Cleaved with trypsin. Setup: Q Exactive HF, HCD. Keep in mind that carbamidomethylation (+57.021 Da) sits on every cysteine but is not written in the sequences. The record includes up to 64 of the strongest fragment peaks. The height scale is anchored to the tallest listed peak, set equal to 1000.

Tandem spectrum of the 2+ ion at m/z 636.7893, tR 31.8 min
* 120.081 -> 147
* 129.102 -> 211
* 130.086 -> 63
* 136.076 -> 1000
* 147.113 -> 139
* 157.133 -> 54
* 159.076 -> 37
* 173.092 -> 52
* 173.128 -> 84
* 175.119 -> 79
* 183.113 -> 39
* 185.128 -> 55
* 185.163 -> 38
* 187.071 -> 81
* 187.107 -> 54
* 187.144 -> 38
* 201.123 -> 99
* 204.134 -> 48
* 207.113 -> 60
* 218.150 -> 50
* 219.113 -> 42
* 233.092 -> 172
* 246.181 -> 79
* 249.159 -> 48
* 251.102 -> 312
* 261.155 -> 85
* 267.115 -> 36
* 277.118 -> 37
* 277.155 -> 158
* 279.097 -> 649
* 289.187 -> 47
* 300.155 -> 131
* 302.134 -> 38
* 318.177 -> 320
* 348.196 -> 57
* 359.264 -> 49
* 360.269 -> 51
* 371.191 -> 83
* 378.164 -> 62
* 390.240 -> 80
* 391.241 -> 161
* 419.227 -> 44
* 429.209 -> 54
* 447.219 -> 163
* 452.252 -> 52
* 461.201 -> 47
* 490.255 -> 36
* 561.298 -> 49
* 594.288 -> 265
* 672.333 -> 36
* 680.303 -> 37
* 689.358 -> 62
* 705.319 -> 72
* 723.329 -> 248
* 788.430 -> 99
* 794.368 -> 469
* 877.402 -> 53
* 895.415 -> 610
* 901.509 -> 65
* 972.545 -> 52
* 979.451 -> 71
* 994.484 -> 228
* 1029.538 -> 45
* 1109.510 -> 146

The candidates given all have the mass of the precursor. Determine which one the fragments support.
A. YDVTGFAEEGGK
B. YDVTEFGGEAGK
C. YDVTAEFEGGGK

Option C. Ion matches (b and y): 9 for A, 8 for B and 13 for C.

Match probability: 0.99
Fragment ions: immonium Y at 136.08; b2 at 279.10; y9 at 895.42; y8 at 794.37; y4 at 318.18; a2 at 251.10; y6 at 594.29; y7 at 723.33; y10 at 994.48; y1-H2O at 129.10; y5 at 447.22; immonium F at 120.08; y11 at 1109.51; y1 at 147.11; int(VT) at 201.12; y3 at 261.16; int(VT-CO) at 173.13; int(EG) at 187.07; y7-H2O at 705.32; y1-NH3 at 130.09; b3 at 378.16; y2-NH3 at 187.11; y5-H2O at 429.21; y9-H2O at 877.40; int(TA) at 173.09; y2 at 204.13; b4-H2O at 461.20; int(VT-H2O) at 183.11; int(TAE) at 302.13; int(EF) at 277.12; int(EG-CO) at 159.08